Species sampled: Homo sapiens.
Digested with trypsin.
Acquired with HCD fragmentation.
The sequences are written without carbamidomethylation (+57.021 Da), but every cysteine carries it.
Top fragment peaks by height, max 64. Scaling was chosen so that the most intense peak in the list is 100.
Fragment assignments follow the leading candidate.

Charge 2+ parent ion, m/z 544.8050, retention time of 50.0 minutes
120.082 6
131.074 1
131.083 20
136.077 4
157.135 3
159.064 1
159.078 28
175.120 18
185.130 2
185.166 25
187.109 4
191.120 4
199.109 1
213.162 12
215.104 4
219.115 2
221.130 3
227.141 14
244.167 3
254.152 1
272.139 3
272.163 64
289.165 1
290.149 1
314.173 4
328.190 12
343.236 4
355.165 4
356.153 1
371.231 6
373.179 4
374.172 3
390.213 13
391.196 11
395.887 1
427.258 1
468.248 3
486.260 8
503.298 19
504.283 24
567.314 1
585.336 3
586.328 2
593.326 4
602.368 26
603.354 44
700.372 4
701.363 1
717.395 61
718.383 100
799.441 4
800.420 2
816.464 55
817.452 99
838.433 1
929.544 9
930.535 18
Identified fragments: 718.383: y6, 817.452: y7, 272.163: b3, 603.354: y5, 159.078: b2, 185.166: internal IV-CO, 504.283: y4, 131.083: a2, 175.120: y1, 930.535: y8, 213.162: internal IV, 328.190: internal IVD, 391.196: y3, 486.260: b5, 371.231: b4, 215.104: internal VD, 343.236: a4, 314.173: internal VDV, 187.109: internal VD-CO, 799.441: y7-H2O, 700.372: y6-H2O, 374.172: y3-NH3, 272.139: y2-H2O, 585.336: y5-H2O, 468.248: b5-H2O, 157.135: internal AI-CO, 244.167: a3, 586.328: y5-NH3, 185.130: internal AI, 800.420: y7-NH3, 290.149: y2, 254.152: b3-H2O, 427.258: internal IVDV, 567.314: b6-H2O
Assignment: SAIVDVLTN[Deamidated]R, 0.99
Theoretical neutral mass: 1087.5873 Da
Precursor mass error: +7.4 ppm
Bonds covered: 8 of 9
Source protein: Annexin A9 (ANXA9, O76027)
Location: 62-71
Organism: Homo sapiens
Observed mass: 1087.595 Da
Stretches of unproven order: S1-A2